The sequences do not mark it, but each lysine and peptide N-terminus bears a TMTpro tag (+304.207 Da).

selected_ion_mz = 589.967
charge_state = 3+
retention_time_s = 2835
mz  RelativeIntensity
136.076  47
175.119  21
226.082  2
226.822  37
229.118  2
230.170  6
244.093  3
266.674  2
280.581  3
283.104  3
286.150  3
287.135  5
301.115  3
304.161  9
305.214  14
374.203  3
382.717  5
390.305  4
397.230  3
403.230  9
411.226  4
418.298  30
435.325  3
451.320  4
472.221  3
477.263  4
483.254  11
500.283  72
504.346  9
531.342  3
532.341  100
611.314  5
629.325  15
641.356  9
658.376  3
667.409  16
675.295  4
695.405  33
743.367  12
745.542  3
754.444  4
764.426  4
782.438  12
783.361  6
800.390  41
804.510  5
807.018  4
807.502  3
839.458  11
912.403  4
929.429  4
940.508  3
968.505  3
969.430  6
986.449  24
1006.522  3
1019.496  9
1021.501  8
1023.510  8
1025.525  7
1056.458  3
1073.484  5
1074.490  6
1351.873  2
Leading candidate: LNYSGEGNEPVER - near certain, 99%
Monoisotopic mass: 1766.8760 Da
Share of listed intensity explained: 80%
Observed mass: 1766.879 Da
Stretches of unproven order: none
Fragment ions:
- 532.34: b2+
- 500.28: y4+
- 136.08: immonium Y
- 800.39: y7+
- 695.41: b3+
- 418.30: b1+
- 986.45: y9+
- 175.12: y1+
- 667.41: a3+
- 629.33: y5+
- 305.21: whole tag
- 782.44: b4+
- 743.37: y6+
- 839.46: b5+
- 483.25: y4-NH3+
- 304.16: y2+
- 403.23: y3+
- 504.35: a2+
- 1025.53: b7+
- 783.36: y7-NH3+
- 969.43: y9-NH3+
- 1074.49: y10+ isotope
- 1073.48: y10+
- 287.14: y2-NH3+
- 611.31: y5-H2O+
- 390.31: a1+
- 764.43: b4-H2O+
- 754.44: a4+
- 929.43: y8+
- 912.40: y8-NH3+
- 286.15: y2-H2O+
- 968.51: b6+
- 301.12: internal-EGN
- 940.51: a6+
- 283.10: internal-EGN-H2O
- 1056.46: y10-NH3+
- 244.09: internal-NE
- 229.12: internal-VE
- 226.08: internal-NE-H2O

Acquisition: Proteolytic enzyme: trypsin. Mass spectrometer: Orbitrap Fusion Lumos.